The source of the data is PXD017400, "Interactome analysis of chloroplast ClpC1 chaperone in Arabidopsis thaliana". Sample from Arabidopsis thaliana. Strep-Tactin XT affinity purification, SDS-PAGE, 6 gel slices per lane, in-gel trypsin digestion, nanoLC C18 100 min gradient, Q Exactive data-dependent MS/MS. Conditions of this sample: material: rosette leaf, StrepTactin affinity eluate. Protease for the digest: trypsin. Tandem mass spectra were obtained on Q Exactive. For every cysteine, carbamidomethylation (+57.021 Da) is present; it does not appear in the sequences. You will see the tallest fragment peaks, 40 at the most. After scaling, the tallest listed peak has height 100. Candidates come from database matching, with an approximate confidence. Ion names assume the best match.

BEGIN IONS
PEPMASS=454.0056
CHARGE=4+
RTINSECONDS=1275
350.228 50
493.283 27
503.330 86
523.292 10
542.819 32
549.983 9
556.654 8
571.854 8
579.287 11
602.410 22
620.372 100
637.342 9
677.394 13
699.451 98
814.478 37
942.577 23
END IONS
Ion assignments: 350.228 = y6++; 503.330 = y4; 571.854 = y10++; 602.410 = y5; 620.372 = y11++; 677.394 = y12++; 699.451 = y6; 814.478 = y7; 942.577 = y8
Interpretation: FQSPNPTVKDPVSIKR
Probability: 99%
Not ruled out: -
Modified residues: none
Molecular formula: C81H133N23O24
Theoretical neutral mass: 1811.9894 Da
Mass error: +2.2 ppm
Explained intensity: 81%
Backbone bonds with an ion: 8 of 15
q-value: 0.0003
Measured neutral mass: 1811.993 Da
Order not fixed by the main ion series: F1-P4, T7-V8, S13-R16